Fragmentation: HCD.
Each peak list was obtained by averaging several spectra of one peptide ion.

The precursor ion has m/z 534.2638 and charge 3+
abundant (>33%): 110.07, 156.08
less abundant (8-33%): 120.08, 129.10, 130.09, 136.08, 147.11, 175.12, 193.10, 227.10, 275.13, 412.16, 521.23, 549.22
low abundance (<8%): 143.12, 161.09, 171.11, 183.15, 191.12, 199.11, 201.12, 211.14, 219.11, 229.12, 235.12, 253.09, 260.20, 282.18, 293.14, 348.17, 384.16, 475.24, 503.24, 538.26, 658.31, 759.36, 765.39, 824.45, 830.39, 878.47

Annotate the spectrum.
ion	m/z
imm. H	110.07
imm. Y	136.08
y1	156.08
int. PL-28	183.15
int. LD-28	201.12
int. PL	211.14
int. LD	229.12
int. HP	235.12
int. DH	253.09
y2-18	275.13
int. PLA	282.18
y2	293.14
a3	384.16
b3	412.16
y4-18	503.24
a4	521.23
b4	549.22
y5	658.31
b6	759.36
b7	830.39

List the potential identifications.
* Q[-17.0265]YHHPLAIHLDHH | 99%

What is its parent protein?
D-tagatose-1,6-bisphosphate aldolase subunit GatY (gatY, P0C8J6), residues 72 to 84.

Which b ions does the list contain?
b3, b4, b6 and b7.